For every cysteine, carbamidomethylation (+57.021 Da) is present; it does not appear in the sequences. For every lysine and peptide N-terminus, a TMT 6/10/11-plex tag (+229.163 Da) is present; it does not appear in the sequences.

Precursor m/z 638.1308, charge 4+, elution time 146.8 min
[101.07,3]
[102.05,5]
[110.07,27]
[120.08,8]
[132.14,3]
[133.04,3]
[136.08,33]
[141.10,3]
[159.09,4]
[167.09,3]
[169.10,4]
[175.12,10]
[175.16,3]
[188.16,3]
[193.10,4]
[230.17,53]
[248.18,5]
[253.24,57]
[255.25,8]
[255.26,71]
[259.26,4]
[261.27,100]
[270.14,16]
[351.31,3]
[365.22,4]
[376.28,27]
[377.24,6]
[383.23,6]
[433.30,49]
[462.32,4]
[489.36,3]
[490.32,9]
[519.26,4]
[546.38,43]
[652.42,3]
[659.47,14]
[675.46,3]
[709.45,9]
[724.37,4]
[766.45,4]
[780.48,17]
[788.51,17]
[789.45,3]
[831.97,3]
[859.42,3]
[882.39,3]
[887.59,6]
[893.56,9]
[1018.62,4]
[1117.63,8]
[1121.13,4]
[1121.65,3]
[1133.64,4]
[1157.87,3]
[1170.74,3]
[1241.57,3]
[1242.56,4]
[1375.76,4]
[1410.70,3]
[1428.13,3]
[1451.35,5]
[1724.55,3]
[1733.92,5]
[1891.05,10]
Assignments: 102.05 immonium E, 230.17 tag ion, 376.28 y(1), 433.30 y(2), 546.38 y(3), 659.47 y(4), 766.45 b(7)^2, 788.51 y(5), 831.97 b(8)^2, 1018.62 y(7), 1133.64 y(8), 1891.05 b(10)
Potential peptides:
1. EKLDKDDMVELLGK (99%)
Modifications: only the fixed ones
Molecular formula: C102[13C]16H201N21[15N]4O33S
Theoretical neutral mass: 2548.4958 Da
Precursor mass error: -0.6 ppm
Bond coverage: 8 of 13
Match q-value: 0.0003

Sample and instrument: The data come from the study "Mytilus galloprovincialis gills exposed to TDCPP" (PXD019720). Sample origin: Mytilus galloprovincialis. Sample conditions: run type: fraction series; material: gills; mixed conditions: control, solvent control (acetone) and TDCPP 10 µg/L at 7 and 28 days; extract: high pH reversed-phase peptide fraction; fraction: fraction 5. Proteolysis: trypsin. The mass spectrometer used for acquisition was LTQ Orbitrap Elite.